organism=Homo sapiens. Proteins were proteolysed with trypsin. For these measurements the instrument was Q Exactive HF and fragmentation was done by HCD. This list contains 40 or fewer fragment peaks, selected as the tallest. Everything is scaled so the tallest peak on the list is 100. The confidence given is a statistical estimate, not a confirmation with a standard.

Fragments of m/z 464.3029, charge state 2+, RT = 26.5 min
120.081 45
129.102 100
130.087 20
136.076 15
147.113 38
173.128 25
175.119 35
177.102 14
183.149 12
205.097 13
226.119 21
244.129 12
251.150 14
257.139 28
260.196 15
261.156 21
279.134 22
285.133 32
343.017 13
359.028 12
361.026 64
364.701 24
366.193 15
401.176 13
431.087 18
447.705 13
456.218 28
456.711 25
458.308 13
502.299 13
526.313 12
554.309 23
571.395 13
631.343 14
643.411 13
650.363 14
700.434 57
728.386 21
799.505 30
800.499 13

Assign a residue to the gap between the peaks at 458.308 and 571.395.
With a residue mass of 113.084, leucine or isoleucine (L/I) matches the gap of 113.087.

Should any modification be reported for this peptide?
No, nothing to report.

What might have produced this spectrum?
1) KVEIIIGR, 0.95

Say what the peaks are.
ion	m/z
y1	175.119
y4	458.308
y5	571.395
y6	700.434
y7	799.505

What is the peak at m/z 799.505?
mz=799.505; ion=y7; description=the last 7 residues (VEIIIGR), charge 1+